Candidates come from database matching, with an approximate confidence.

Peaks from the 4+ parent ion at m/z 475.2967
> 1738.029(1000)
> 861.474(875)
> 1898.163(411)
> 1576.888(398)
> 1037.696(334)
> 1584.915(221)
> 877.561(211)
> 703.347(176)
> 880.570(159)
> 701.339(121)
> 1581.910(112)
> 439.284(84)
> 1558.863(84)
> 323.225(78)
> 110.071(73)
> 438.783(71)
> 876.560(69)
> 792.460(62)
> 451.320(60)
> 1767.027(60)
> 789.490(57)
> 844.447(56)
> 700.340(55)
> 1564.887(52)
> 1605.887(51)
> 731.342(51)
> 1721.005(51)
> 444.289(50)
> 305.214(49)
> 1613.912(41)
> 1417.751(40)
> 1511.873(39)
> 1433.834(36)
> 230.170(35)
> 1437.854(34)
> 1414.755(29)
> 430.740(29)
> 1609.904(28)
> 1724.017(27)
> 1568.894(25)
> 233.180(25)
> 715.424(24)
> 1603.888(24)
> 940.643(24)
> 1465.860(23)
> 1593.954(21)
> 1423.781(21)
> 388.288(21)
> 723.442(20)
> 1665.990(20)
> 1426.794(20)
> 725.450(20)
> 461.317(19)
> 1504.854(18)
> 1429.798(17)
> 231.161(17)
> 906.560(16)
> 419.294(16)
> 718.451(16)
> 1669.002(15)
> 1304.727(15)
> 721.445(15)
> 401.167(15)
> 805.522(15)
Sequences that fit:
1. (+304.21)-RPSTDPGK(+304.21)K(+304.21), 98%
Modifications: a TMTpro tag on the N-terminus, a TMTpro tag on K8 and a TMTpro tag on K9
Matched intensity: 32%
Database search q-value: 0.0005
Residues the ladder does not order: P2-D5, G7-K8
Labelled peaks:
> 1738.029(1000) [?]
> 861.474(875) [b5]
> 1898.163(411) [precursor]
> 1576.888(398) [?]
> 1037.696(334) [y4]
> 1584.915(221) [?]
> 877.561(211) [?]
> 703.347(176) [?]
> 880.570(159) [?]
> 701.339(121) [?]
> 1581.910(112) [?]
> 439.284(84) [?]
> 1558.863(84) [?]
> 323.225(78) [?]
> 110.071(73) [?]
> 438.783(71) [?]
> 876.560(69) [?]
> 792.460(62) [?]
> 451.320(60) [y1]
> 1767.027(60) [?]
> 789.490(57) [?]
> 844.447(56) [b5-NH3]
> 700.340(55) [?]
> 1564.887(52) [?]
> 1605.887(51) [?]
> 731.342(51) [?]
> 1721.005(51) [?]
> 444.289(50) [?]
> 305.214(49) [cleaved tag]
> 1613.912(41) [?]
> 1417.751(40) [?]
> 1511.873(39) [?]
> 1433.834(36) [?]
> 230.170(35) [?]
> 1437.854(34) [y8]
> 1414.755(29) [?]
> 430.740(29) [?]
> 1609.904(28) [?]
> 1724.017(27) [?]
> 1568.894(25) [?]
> 233.180(25) [?]
> 715.424(24) [b8-H2O(2+)]
> 1603.888(24) [?]
> 940.643(24) [y3]
> 1465.860(23) [?]
> 1593.954(21) [?]
> 1423.781(21) [?]
> 388.288(21) [?]
> 723.442(20) [?]
> 1665.990(20) [?]
> 1426.794(20) [?]
> 725.450(20) [?]
> 461.317(19) [b1]
> 1504.854(18) [?]
> 1429.798(17) [?]
> 231.161(17) [b1(2+)]
> 906.560(16) [?]
> 419.294(16) [?]
> 718.451(16) [?]
> 1669.002(15) [?]
> 1304.727(15) [?]
> 721.445(15) [?]
> 401.167(15) [int PSTD]
> 805.522(15) [?]

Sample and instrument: Taxonomy: Rattus norvegicus. Conditions of this sample: material: hippocampus; time: aged (70 weeks old at start); tmt mix: ethanol gavage and water gavage rats; fraction: 12. For digestion, trypsin was used. Spectrometer: Q Exactive HF.